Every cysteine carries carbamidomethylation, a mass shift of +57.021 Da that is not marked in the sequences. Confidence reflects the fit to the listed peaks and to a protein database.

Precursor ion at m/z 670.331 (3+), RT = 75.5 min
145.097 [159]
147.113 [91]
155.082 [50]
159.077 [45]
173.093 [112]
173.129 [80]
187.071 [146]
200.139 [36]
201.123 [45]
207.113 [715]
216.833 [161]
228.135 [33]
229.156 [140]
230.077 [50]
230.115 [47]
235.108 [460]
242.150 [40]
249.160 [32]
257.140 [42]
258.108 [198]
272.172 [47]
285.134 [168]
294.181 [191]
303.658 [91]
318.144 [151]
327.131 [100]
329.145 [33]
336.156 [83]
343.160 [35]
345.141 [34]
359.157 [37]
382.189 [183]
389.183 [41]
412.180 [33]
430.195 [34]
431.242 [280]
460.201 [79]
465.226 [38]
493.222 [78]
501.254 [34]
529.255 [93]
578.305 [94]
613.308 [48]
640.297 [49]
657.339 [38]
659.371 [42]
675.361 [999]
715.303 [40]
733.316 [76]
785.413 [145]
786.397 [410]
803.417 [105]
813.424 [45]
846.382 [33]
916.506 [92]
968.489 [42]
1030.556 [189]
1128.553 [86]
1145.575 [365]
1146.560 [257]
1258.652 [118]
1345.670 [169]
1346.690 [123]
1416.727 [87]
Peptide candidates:
#1 YATAGEASIDNIQPFHFK (near certain, 99%)
PTMs: none; Molecular formula: C92H133N23O28; Explained intensity: 77%; Protein's organism: Streptococcus mutans
What each peak is:
y_1: 147.113
y_2: 294.181
y_3: 431.242
y_4: 578.305
y_5: 675.361
y_6: 803.417
y_7: 916.506
y_8: 1030.556
y_9: 1145.575
y_10: 1258.652
y_12: 1416.727
b_2: 235.108
b_3: 336.156
y_6-NH3: 786.397
y_9-NH3: 1128.553
b_3-H2O: 318.144
b_4-H2O: 389.183
b_8-H2O: 733.316
a_2: 207.113
AT-CO internal: 145.097
AT-H2O internal: 155.082
AS internal: 159.077
AT internal: 173.093
SI-CO internal: 173.129
GE internal: 187.071
NI-CO internal: 200.139
SI internal: 201.123
NI internal: 228.135
DN internal: 230.077
TAG internal: 230.115
IQ internal: 242.150
FH-CO internal: 257.140
AGE internal: 258.108
FH internal: 285.134
AGEA internal: 329.145
IDN internal: 343.160
GEAS internal: 345.141
TAGE internal: 359.157
PFH internal: 382.189
SIDN internal: 430.195
PFHF internal: 529.255

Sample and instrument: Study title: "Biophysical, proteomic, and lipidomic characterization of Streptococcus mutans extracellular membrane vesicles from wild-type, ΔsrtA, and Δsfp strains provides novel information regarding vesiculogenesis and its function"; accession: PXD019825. Organism of origin: Streptococcus mutans serotype C. Peptides were generated by digestion with trypsin. The peptides were measured on Q Exactive HF.